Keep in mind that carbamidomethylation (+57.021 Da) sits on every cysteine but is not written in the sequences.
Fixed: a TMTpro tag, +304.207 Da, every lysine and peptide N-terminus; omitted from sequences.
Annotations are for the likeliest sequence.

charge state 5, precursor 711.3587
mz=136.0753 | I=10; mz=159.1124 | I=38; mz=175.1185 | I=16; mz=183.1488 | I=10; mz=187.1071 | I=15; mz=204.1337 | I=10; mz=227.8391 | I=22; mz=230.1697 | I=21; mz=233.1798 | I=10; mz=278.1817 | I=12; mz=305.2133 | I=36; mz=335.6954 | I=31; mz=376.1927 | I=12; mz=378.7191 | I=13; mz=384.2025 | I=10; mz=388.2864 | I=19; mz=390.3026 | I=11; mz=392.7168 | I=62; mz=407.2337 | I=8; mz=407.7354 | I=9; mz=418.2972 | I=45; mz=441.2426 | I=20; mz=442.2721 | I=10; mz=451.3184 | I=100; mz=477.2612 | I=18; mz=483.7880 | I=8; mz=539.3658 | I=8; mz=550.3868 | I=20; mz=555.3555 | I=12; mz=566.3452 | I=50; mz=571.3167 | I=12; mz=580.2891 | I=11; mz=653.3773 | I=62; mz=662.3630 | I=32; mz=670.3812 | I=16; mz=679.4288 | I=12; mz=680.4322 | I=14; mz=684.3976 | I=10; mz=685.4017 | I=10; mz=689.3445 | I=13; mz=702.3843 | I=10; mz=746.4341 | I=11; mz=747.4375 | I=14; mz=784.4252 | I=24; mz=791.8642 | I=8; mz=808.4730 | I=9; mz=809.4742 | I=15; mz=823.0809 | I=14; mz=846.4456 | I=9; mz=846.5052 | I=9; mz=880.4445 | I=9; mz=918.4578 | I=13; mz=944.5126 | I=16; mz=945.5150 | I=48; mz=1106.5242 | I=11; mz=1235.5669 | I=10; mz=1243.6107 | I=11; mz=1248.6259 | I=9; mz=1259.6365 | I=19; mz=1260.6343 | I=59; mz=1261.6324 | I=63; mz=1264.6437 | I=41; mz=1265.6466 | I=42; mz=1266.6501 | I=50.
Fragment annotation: 278.1817 b2++; 305.2133 tag ion; 335.6954 b3++; 384.2025 b4-NH3++; 390.3026 a1+; 392.7168 b4++; 418.2972 b1+; 441.2426 b5++; 451.3184 y1+; 555.3555 b2+; 566.3452 y2+; 653.3773 y3+; 670.3812 b3+; 784.4252 b4+; 823.0809 b16+++; 880.4445 b18+++; 918.4578 b19+++
Proposed sequence: LHDNPLTDENKEHEADTANM[Oxidation]SDK
Match confidence: 99%
PTMs: oxidation on M20; Calculated monoisotopic mass: 3551.7620 Da; Mass error: -1.4 ppm; Cleavages seen: 11 of 22; Protein: N-alpha-acetyltransferase 15, NatA auxiliary subunit (NAA15, Q9BXJ9); Protein positions: 568-590; Taxon: Homo sapiens; Precursor neutral mass: 3551.757 Da; Order taken from the database: L6-D16, T17-A18

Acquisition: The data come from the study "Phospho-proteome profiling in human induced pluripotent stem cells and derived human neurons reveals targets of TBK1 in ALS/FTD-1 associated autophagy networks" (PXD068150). Taxonomy: Homo sapiens. Experimental condition: method: TMTpro 18-plex, Orbitrap HCD MS2. The proteins underwent trypsin digestion. Fragmentation method: HCD.